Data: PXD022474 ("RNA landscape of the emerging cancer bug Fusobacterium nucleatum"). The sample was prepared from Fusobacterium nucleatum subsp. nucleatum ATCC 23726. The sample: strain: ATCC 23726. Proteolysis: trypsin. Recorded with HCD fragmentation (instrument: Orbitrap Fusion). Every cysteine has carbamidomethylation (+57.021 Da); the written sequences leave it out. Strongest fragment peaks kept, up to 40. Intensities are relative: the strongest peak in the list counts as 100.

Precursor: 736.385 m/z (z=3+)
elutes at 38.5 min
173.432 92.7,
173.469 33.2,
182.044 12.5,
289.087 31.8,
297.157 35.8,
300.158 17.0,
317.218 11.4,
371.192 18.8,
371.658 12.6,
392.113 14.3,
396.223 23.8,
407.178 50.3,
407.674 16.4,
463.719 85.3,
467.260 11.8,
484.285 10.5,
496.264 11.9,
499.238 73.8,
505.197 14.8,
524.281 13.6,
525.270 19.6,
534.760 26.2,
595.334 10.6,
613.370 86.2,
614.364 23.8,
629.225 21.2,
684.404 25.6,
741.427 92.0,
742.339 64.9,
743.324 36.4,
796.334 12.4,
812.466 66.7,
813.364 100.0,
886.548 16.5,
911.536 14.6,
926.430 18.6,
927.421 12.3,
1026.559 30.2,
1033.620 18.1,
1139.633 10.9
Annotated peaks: 317.218 -> y3 +VAK, 613.370 -> y6 +PAQ, 684.404 -> y7 +A, 741.427 -> y8 +G, 812.466 -> y9 +A, 911.536 -> y10 +V, 1026.559 -> y11 +D, 1139.633 -> y12 +L, 289.087 -> b2 +[Delta:H(2)C(2)]-DM[Oxidation], 629.225 -> b5 +PEN, 926.430 -> b8 +LAL, 297.157 -> int(PAQ), 300.158 -> int(ALD), 371.192 -> int(AALD), 396.223 -> int(PAQV), 467.260 -> int(PAQVA), 525.270 -> int(PENLA)
Possible sequences:
* [Delta:H(2)C(2)]-DM[Oxidation]PENLALAALDVAGAPAQVAK - 60%
Measured neutral mass: 2206.133 Da